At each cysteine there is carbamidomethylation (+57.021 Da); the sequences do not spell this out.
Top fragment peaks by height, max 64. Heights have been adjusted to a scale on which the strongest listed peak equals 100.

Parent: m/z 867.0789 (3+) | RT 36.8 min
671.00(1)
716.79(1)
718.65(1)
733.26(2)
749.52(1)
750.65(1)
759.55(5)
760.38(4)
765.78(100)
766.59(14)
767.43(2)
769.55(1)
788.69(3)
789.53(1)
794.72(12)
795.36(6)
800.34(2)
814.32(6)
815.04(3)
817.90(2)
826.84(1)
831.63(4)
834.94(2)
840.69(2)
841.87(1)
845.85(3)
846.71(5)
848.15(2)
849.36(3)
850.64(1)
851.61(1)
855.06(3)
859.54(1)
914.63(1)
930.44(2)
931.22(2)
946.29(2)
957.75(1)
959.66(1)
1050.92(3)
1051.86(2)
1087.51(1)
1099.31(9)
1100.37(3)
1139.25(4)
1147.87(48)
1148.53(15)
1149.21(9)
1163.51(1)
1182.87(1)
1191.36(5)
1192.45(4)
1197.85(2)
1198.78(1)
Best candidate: M[Oxidation]ASPPPSGPPSAAHTPFHQSPVEEK (prob. 90%)
Intensity explained: 56%; Bonds covered: 3 of 24; From protein: Microtubule-associated protein 1A (Map1a, Q9QYR6); Location: 989-1013; Observed mass: 2598.215 Da; Residues whose order the peaks leave open: M1-A2, P5-K25
Matched peaks: 1099.31 y21^2, 1147.87 y22^2, 765.78 y22^3, 1191.36 y23^2, 794.72 y23^3

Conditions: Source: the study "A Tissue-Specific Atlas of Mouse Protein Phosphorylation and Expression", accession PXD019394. Sample: Mus musculus. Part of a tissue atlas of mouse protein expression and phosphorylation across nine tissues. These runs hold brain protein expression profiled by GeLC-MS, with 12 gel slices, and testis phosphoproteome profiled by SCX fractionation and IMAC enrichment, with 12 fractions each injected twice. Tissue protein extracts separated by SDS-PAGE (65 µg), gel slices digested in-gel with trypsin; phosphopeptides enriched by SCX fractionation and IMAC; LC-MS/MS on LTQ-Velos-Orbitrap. Conditions of this sample: run type: fraction series; material: brain; extract: whole proteome, in-gel tryptic digest; fraction: 1. Proteolysis was carried out with trypsin. Peptide fragmentation: CID. Fragment m/z values are accurate only to about 0.5.